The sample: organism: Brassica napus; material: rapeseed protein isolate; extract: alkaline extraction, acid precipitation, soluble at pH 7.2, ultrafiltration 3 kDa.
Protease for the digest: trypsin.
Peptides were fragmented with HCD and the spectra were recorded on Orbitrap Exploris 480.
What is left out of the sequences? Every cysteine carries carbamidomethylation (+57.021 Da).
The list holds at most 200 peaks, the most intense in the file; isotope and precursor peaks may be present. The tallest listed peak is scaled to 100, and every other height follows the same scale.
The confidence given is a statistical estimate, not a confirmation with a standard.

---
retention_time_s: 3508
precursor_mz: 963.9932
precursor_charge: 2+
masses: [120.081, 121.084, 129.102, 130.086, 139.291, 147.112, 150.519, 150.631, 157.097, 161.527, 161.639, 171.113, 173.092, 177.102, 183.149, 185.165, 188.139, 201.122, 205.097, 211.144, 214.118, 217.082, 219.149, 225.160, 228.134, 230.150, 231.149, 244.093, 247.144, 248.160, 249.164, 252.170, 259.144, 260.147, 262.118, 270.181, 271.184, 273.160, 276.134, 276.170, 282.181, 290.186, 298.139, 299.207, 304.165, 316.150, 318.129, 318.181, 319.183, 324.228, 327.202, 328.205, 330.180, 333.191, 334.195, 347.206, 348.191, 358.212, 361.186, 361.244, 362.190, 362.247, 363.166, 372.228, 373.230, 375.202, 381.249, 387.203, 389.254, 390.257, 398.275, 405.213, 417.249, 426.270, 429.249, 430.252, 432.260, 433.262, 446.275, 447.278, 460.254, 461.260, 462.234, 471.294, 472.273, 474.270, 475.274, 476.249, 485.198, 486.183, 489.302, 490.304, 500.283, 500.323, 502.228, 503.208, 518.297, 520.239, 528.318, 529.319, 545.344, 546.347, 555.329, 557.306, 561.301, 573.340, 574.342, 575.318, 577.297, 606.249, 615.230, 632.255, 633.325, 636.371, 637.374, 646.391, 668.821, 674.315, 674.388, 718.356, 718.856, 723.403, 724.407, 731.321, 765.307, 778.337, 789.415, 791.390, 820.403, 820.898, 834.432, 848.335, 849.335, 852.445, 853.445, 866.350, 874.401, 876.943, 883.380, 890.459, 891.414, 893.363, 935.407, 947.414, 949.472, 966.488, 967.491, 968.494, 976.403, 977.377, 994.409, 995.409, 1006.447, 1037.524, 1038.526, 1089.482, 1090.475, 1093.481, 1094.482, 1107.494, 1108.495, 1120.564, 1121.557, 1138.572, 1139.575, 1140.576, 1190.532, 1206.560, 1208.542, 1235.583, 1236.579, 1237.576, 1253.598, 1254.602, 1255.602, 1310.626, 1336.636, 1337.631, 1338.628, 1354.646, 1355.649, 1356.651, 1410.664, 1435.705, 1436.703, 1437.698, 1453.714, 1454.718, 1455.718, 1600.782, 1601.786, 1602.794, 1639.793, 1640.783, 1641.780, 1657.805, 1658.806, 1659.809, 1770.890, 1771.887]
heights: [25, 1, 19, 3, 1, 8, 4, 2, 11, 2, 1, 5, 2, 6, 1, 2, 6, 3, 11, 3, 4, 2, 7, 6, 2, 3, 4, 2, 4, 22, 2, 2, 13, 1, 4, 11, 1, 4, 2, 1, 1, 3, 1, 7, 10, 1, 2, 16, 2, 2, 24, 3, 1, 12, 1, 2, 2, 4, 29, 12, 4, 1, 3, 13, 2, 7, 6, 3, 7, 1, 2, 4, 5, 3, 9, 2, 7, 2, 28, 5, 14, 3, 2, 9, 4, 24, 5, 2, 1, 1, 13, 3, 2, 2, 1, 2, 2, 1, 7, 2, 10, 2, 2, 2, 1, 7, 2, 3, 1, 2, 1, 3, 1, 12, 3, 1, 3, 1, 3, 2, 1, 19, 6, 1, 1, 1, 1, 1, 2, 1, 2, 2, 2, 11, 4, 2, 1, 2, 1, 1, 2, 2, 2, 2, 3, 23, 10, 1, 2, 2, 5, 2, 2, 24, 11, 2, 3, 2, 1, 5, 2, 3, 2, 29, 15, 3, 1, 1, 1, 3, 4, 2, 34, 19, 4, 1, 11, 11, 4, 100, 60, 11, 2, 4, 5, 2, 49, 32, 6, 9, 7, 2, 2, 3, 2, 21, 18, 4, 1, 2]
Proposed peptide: GVIGFVTDTANESFQITK
Reliability: 0.99
PTMs: none | Theoretical neutral mass: 1925.9735 Da | Intensity explained: 77% | Backbone bonds with an ion: 16 of 17 | Residues whose order the peaks leave open: G1-V2
Peak annotations:
y12 1354.646
y12 13C 1355.649
y13 1453.714
y11 1253.598
y13 13C 1454.718
y10 1138.572
a5 446.275
Imm-F 120.081
b5 474.270
b4 327.202
y9 1037.524
y8 966.488
y2 248.160
y15 1657.805
y6 723.403
y11 13C 1254.602
a2 129.102
y15 13C 1658.806
internal-IGF 318.181
y10 13C 1139.575
y4 489.302
y3 361.244
y5 636.371
internal-GF 205.097
y12-NH3 1337.631
b3 270.181
b2 157.097
y12 13C2 1356.651
y9 13C 1038.526
y7 852.445
y12-H2O 1336.636
a6 545.344
internal-GFV 304.165
y8 13C 967.491
y4-H2O 471.294
y14 1600.782
y1 147.112
a4 299.207
y14 13C 1601.786
b6 573.340
internal-FV-CO 219.149
y13 13C2 1455.718
internal-GF-CO 177.102
y6 13C 724.407
a5 13C 447.278
b5 13C 475.274
internal-VIGF 417.249
internal-IG 171.113
y13-H2O 13C 1436.703
internal-GFVT 405.213
internal-FV 247.144
y11-NH3 1236.579
y11 13C2 1255.602
y13-H2O 1435.705
y4-NH3 472.273
y7 13C 853.445
y15 13C2 1659.809
y12-NH3 13C 1338.628
y15-NH3 1640.783
y1-NH3 130.086
b4 13C 328.205
internal-VT 201.122
internal-SFQ 363.166
b7 674.388
y4 13C 490.304
y11-H2O 1235.583
y10 13C2 1140.576
y5 13C 637.374
y2-H2O 230.150
y10-H2O 1120.564
y12-H2O++ 668.821
internal-TA 173.092
internal-FQ 276.134
y15-H2O++ 820.403
a6 13C 546.347
y13-H2O 13C2 1437.698
internal-IGF 13C 319.183
y15-H2O 1639.793
internal-TD 217.082
b6 13C 574.342
y16 13C 1771.887
y2 13C 249.164
y11-NH3 13C 1237.576
y15-NH3 13C 1641.780
y7-H2O 834.432
internal-TDT 318.129
y16-H2O++ 876.943
y13-H2O++ 718.356
y14 13C2 1602.794
internal-FVT 348.191
b3-H2O 252.170
internal-SFQI 476.249
internal-NE 244.093
b6-H2O 555.329
Imm-F 13C 121.084
a7 646.391
y13-H2O++ 13C 718.856
y8 13C2 968.494
internal-VTD 316.150
y3 13C 362.247
b9 890.459
y15-H2O++ 13C 820.898
internal-VTD-H2O 298.139
b3 13C 271.184
y16 1770.890
internal-FVT-H2O 330.180
b8 789.415